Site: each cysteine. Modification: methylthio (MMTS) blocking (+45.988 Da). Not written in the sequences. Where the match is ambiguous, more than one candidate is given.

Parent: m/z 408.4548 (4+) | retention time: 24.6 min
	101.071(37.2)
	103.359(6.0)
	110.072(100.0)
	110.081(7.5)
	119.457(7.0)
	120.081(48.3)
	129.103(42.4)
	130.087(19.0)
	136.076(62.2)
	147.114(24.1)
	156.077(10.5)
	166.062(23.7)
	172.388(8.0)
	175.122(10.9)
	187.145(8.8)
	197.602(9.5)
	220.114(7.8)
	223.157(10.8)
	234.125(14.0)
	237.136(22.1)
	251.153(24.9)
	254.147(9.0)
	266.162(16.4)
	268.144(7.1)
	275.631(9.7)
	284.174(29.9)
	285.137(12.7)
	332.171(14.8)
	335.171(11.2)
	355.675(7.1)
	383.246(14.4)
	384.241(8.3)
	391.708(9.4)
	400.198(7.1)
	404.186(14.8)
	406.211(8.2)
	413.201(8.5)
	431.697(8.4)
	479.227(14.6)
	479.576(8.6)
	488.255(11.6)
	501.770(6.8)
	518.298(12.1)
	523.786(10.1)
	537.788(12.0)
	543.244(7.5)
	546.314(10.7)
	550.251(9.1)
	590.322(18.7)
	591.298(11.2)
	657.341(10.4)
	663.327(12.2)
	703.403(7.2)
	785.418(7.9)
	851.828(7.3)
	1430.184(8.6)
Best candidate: IHFHQFM[Oxidation]QYVHK (0.99)
Modified residues: oxidation on M7
Chemical formula: C77H107N21O17S
Precursor mass error: +1.6 ppm
Matched intensity: 62%
Bonds covered: 8 of 11
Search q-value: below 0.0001
Protein match: Protein AFG1 (AFG1, P32317)
Position in protein: 152-163
Organism: Saccharomyces cerevisiae
Order not shown by the fragments: I1-H2, F3-H4, F6-M7
What each peak is: y1+ (147.114) | y2+ (284.174) | y3+ (383.246) | y4+ (546.314) | b2+ (251.153) | b4++ (268.144) | b5+ (663.327) | b5++ (332.171) | b7++ (479.227) | b8++ (543.244) | y1-H2O+ (129.103) | y1-NH3+ (130.087) | y2-H2O+ (266.162) | y5-NH3+ (657.341) | a2+ (223.157) | int(VH) (237.136) | int(HF) (285.137) | int(YVH) (400.198) | imm(Q) (101.071) | imm(H) (110.072) | imm(F) (120.081) | imm(Y) (136.076)

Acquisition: Source organism: Saccharomyces cerevisiae. Sample details: material: mitochondria; method: Orbitrap Exploris 480, DDA positive mode. The proteins had been digested by trypsin.